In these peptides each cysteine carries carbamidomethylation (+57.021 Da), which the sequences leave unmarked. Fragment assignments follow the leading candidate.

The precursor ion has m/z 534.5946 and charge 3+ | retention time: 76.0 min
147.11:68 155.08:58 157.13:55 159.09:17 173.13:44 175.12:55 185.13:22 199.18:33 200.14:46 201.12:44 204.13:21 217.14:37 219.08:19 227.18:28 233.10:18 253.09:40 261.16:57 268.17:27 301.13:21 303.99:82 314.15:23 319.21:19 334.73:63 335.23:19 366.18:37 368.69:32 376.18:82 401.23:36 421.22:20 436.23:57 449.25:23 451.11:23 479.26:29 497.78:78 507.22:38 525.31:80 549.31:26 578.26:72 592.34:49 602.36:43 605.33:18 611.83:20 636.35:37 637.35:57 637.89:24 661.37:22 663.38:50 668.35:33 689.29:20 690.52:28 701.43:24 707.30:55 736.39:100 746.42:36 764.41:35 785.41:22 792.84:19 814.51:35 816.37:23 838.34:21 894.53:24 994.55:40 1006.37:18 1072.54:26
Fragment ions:
| m/z | ion |
|---|---|
| 147.11 | y1 |
| 204.13 | y2 |
| 253.09 | b2 |
| 261.16 | y3 |
| 366.18 | b3 |
| 376.18 | y4 |
| 479.26 | b4 |
| 507.22 | y5 |
| 578.26 | y6 |
| 592.34 | b5 |
| 663.38 | b6 |
| 689.29 | y7-H2O |
| 707.30 | y7 |
| 746.42 | b7-H2O |
| 838.34 | y8 |
Proposed sequence: DHLLLATMEAMN[+0.9840]GGK (99%)
Molecular formula: C67H112N18O23S2
Calculated mass: 1600.7589 Da
Error: +1.9 ppm
Backbone bonds with an ion: 13 of 14
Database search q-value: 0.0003
Stretches of unproven order: D1-H2

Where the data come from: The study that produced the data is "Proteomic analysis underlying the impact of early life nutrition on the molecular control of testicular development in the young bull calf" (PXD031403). The material is from Bos taurus. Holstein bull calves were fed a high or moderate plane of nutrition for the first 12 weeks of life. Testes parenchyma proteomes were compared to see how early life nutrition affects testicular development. Sample conditions: material: testes parenchyma. Proteins were subjected to digestion with trypsin. Note that the data were acquired on Q Exactive with HCD fragmentation.